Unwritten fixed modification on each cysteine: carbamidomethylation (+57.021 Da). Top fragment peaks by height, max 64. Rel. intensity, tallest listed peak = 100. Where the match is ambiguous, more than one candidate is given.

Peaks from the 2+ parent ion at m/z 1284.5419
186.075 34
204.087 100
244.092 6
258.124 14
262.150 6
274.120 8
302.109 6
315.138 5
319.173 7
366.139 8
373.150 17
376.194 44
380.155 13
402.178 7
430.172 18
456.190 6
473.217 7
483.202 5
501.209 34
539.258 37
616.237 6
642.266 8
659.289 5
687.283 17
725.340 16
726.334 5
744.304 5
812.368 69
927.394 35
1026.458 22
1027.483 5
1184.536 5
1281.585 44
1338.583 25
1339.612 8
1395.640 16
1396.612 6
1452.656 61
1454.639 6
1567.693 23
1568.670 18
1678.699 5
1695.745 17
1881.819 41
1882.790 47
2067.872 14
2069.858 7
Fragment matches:
- y2+ +SR, 262.15
- y3+ +G, 319.17
- y4+ +G, 376.19
- y5+ +Y, 539.26
- y6+ +W, 725.34
- y7+ +S, 812.37
- y8+ +D, 927.39
- y9+ +V, 1026.46
- y11+ +GT, 1184.54
- y12+ +P, 1281.59
- y14+ +GG, 1395.64
- y15+ +G, 1452.66
- y16+ +D, 1567.69
- y17+ +Q, 1695.75
- y19+ +GE, 1881.82
- y20+ +W, 2067.87
- b3+ +GAD, 244.09
- b4+ +W, 430.17
- b5+ +A, 501.21
- b6+ +W, 687.28
- b7+ +G, 744.30
- y17-NH3+, 1678.70
- b5-H2O+, 483.20
- a4+, 402.18
- a5+, 473.22
- a6+, 659.29
- WA internal, 258.12
- SW internal, 274.12
- ADW internal, 373.15
Candidate sequences:
1. GADWAWGEQDGGGPGTVDSWYGGSR (prob. 99%)
Molecular formula: C112H150N32O39
Calculated mass: 2567.0738 Da
Backbone bonds with an ion: 19 of 24
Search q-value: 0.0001
Protein match: MIB/HERC2 domain-containing protein (DPMN_077952, A0A9D3YQA5)
Precursor neutral mass: 2567.069 Da
Order taken from the database: G1-D3, G15-T16, S24-R25

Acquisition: The specimen is from Dreissena polymorpha. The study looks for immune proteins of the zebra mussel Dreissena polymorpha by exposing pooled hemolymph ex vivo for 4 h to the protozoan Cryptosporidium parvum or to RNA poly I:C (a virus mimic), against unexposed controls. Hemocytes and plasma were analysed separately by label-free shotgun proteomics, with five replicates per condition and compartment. Protease: trypsin. Spectra were acquired on Q Exactive HF.